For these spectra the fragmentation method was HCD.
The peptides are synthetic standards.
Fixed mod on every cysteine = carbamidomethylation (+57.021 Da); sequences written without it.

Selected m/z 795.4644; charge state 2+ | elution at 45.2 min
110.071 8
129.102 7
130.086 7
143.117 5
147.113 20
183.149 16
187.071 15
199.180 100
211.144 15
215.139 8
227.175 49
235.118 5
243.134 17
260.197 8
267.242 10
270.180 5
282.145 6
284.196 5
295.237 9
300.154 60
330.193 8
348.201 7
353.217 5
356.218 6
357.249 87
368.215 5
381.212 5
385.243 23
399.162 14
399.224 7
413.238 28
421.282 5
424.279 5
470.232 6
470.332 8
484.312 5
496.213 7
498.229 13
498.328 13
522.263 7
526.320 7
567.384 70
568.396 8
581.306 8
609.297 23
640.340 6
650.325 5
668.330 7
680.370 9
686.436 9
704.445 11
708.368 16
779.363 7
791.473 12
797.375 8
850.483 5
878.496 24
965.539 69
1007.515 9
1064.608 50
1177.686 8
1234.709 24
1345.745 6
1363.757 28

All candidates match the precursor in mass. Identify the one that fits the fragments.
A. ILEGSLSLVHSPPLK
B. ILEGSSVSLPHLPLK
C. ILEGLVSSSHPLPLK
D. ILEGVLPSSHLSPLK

Select C (ILEGLVSSSHPLPLK).

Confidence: near certain, 99%
Marked peaks: 147.113 is y1 | 260.197 is y2 | 357.249 is y3 | 470.332 is y4 | 567.384 is y5 | 704.445 is y6 | 791.473 is y7 | 878.496 is y8 | 965.539 is y9 | 1064.608 is y10 | 1177.686 is y11 | 1234.709 is y12 | 1363.757 is y13 | 227.175 is b2 | 356.218 is b3 | 413.238 is b4 | 526.320 is b5 | 129.102 is y1-H2O | 130.086 is y1-NH3 | 1345.745 is y13-H2O | 199.180 is a2 | 385.243 is a4 | 498.328 is a5 | 183.149 is internal PL-CO | 187.071 is internal EG | 211.144 is internal PL | 215.139 is internal LE-CO | 235.118 is internal HP | 243.134 is internal LE | 270.180 is internal GLV | 282.145 is internal LEG-H2O | 300.154 is internal LEG | 348.201 is internal HPL | 399.162 is internal SSSH | 399.224 is internal EGLV | 421.282 is internal PLPL | 110.071 is H immonium